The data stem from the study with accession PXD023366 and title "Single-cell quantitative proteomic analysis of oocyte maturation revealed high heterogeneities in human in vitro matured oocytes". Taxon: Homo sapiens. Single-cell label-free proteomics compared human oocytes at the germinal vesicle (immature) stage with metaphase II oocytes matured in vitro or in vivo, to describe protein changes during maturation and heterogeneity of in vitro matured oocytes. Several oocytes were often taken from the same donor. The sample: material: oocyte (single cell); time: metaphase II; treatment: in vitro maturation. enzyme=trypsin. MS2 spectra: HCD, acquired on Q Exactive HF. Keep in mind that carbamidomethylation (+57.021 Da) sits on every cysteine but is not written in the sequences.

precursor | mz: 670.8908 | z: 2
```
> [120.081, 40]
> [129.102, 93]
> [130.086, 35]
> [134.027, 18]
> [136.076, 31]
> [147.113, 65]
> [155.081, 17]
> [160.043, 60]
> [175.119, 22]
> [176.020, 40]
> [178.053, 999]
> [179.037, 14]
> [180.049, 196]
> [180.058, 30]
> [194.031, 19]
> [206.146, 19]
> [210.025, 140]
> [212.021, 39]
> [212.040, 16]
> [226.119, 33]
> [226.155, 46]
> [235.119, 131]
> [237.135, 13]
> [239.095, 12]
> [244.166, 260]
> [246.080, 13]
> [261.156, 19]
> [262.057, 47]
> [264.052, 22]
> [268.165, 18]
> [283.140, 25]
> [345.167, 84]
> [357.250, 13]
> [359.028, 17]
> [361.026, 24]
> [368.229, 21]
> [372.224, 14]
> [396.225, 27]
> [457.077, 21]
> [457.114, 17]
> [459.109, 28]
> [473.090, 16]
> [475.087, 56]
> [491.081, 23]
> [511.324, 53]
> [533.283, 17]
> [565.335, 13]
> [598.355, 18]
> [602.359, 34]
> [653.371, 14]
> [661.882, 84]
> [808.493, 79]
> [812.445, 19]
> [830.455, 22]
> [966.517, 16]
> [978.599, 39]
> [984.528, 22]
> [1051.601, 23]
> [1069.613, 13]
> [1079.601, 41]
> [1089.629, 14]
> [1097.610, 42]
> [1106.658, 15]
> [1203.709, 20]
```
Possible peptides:
1. HPQGLPLSPGLPK (almost certain, 99%)
Modifications: none
Molecular formula: C62H101N17O16
Calculated monoisotopic mass: 1339.7612 Da
Precursor mass error: +4.3 ppm
Matched intensity: 39%
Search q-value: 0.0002
Species: Homo sapiens
Residues the ladder does not order: G4-L5, P6-L7, P9-G10
What each peak is: 147.113 -> y1; 244.166 -> y2; 357.250 -> y3; 511.324 -> y5; 598.355 -> y6; 808.493 -> y8; 978.599 -> y10; 1106.658 -> y11; 1203.709 -> y12; 602.359 -> y12^2; 235.119 -> b2; 533.283 -> b5; 830.455 -> b8; 984.528 -> b10; 1097.610 -> b11; 129.102 -> y1-H2O; 130.086 -> y1-NH3; 226.155 -> y2-H2O; 1089.629 -> y11-NH3; 345.167 -> b3-H2O; 812.445 -> b8-H2O; 966.517 -> b10-H2O; 1079.601 -> b11-H2O; 1069.613 -> a11; 661.882 -> precursor-H2O^2; 268.165 -> GLP internal; 283.140 -> PQG internal; 396.225 -> PQGL internal; 565.335 -> PLSPGL internal